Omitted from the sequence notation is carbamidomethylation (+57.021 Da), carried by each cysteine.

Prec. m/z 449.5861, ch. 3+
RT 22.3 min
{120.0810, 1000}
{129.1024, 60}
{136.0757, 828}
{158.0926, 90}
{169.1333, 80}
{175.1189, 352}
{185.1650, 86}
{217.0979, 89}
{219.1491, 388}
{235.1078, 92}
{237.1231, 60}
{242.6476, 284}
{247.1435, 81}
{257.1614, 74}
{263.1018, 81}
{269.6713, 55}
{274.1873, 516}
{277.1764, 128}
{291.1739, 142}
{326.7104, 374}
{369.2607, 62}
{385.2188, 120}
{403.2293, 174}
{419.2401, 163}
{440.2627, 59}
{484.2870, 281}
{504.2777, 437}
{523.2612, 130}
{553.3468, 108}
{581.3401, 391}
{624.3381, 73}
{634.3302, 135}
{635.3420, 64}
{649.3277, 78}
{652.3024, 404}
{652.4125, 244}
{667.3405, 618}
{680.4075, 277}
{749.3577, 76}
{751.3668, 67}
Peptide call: VLRDPVYTEVR 0.99
Matched intensity: 59% | Cleavages seen: 9 of 10 | Protein match: Zona pellucida sperm-binding protein 4 (LOC106573520, A0A1S3MLW1) | Protein positions: 377-387 | Species: Salmo salar | Neutral mass: 1345.736 Da
Fragment annotation: y(1) at 175.1189; y(2) at 274.1873; y(3) at 403.2293; y(4) at 504.2777; y(5) at 667.3405; y(10)²⁺ at 624.3381; b(3) at 369.2607; b(4) at 484.2870; b(4)²⁺ at 242.6476; b(5) at 581.3401; b(5)²⁺ at 291.1739; b(6) at 680.4075; y(1)-NH3 at 158.0926; y(2)-NH3 at 257.1614; y(3)-H2O at 385.2188; y(5)-H2O at 649.3277; a(2) at 185.1650; a(5) at 553.3468; a(6) at 652.4125; Y immonium at 136.0757

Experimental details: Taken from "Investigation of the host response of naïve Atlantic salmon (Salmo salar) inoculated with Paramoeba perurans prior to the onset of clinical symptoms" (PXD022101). Organism(s): Salmo salar. The sample: material: blood serum. enzyme=trypsin. Spectra from Q Exactive, fragmentation method HCD.